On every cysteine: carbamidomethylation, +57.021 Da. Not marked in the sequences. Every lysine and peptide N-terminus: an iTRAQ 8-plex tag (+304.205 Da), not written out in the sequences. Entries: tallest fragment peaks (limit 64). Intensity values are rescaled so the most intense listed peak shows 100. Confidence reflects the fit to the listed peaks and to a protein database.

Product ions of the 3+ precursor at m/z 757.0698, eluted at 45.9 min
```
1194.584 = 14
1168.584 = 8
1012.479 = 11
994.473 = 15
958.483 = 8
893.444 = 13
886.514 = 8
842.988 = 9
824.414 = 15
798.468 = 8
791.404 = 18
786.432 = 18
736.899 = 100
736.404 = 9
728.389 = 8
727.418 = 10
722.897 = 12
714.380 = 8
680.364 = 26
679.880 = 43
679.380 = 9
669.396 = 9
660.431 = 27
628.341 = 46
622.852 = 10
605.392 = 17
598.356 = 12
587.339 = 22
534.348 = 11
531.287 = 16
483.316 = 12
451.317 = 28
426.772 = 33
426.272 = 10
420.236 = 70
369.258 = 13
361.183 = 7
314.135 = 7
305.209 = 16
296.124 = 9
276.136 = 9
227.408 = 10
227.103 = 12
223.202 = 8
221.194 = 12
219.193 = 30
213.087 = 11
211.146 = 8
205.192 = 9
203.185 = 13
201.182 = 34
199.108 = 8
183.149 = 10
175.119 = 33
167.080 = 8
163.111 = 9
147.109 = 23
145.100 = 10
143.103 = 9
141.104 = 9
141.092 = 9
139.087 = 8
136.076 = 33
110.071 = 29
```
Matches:
* DPYSGSTISLFQAM[Oxidation]K, probability 99%
Modifications: oxidation on M14
Chemical formula: C87[13C]14H161N23[15N]2O31S
Error: -2.0 ppm
Cleavages seen: 8 of 14
Order not fixed by the main ion series: P2-Y3, S4-G5, I8-Q12
Peak identities:
* 420.236 = b1
* 679.880 = y9(2+)
* 136.076 = imm. Y
* 451.317 = y1
* 680.364 = b3
* 786.432 = y12-H2O(2+)
* 605.392 = y3-CH4SO
* 994.473 = b7-H2O
* 824.414 = b5
* 1194.584 = b9-H2O
* 893.444 = b6-H2O
* 598.356 = y2
* 1012.479 = b7
* 669.396 = y3

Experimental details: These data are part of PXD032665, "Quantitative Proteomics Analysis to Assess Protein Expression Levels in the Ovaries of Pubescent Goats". Species sampled: Capra hircus. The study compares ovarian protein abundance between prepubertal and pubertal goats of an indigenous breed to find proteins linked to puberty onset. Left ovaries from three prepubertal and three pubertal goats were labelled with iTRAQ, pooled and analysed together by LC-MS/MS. Recorded for this sample: strain: Anhui white goat; material: ovary; itraq mix: prepubertal and pubertal ovaries. The protease used was trypsin. The instrument was Q Exactive HF.